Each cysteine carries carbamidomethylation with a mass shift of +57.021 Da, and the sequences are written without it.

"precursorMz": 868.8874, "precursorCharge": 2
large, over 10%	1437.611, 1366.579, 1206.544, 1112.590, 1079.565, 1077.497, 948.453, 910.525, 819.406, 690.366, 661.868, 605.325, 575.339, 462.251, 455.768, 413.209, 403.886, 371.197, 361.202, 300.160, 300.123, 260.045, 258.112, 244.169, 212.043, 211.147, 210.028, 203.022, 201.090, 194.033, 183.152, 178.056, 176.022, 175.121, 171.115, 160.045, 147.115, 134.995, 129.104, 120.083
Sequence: LGEACEEEEDLTWR
How sure: 90%
Modified residues: only the fixed ones
Chemical formula: C72H109N19O29S
Precursor error: +14.0 ppm
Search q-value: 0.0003
Taxon: Mus musculus
Annotation: 171.115: b2 | 175.121: y1 | 258.112: internal GEA | 300.160: b3 | 361.202: y2 | 371.197: b4 | 462.251: y3 | 575.339: y4 | 690.366: y5 | 819.406: y6 | 948.453: y7 | 1077.497: y8 | 1206.544: y9 | 1366.579: y10 | 1437.611: y11

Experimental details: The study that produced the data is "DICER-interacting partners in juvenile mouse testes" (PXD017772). The sample was prepared from Mus musculus. The sample: material: testis lysate; time: 17-18 days postpartum; treatment: anti-DICER immunoprecipitation; extract: immunoprecipitate, on-bead trypsin digest. The protease used was trypsin. Spectra from Q Exactive HF-X, fragmentation method HCD.